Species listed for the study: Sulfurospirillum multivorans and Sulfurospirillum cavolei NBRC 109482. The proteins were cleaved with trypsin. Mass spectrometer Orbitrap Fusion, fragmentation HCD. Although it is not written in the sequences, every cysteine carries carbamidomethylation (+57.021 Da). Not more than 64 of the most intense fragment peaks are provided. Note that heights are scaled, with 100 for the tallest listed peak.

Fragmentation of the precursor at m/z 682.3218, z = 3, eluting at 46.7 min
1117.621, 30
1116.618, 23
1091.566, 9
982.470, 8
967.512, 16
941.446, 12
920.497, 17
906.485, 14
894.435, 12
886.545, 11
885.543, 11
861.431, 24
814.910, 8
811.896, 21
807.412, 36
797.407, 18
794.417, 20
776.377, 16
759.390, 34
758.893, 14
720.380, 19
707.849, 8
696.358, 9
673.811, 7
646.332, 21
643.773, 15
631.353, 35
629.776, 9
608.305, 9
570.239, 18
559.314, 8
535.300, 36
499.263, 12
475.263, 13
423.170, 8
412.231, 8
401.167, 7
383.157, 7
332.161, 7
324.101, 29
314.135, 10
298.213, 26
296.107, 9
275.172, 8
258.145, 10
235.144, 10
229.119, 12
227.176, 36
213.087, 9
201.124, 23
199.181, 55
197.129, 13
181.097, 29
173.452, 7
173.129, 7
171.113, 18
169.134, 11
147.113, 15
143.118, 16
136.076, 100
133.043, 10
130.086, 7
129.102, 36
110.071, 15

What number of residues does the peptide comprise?
Peptide length = 17 residues.

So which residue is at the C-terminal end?
That is lysine (K).

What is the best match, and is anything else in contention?
YCVAHGHEGQFLFSHQK
Est. probability: 99%

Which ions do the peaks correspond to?
147.11 = y1; 275.17 = y2; 412.23 = y3; 499.26 = y4; 646.33 = y5; 906.49 = y7; 1091.57 = y9; 707.85 = y12++; 776.38 = y13++; 811.90 = y14++; 861.43 = y15++; 941.45 = y16++; 324.10 = b2; 423.17 = b3; 570.24 = b10++; 643.77 = b11++; 129.10 = y1-H2O; 130.09 = y1-NH3; 258.15 = y2-NH3; 296.11 = a2; 110.07 = immonium H; 133.04 = immonium C(cam); 136.08 = immonium Y
Likely co-fragmented peptide: IIAVEPDTSPVLSGGAPGPHK (3+), giving 227.18 = b2; 298.21 = b3; 535.30 = y5; 720.38 = y8; 807.41 = y9; 920.50 = y10; 1116.62 = y12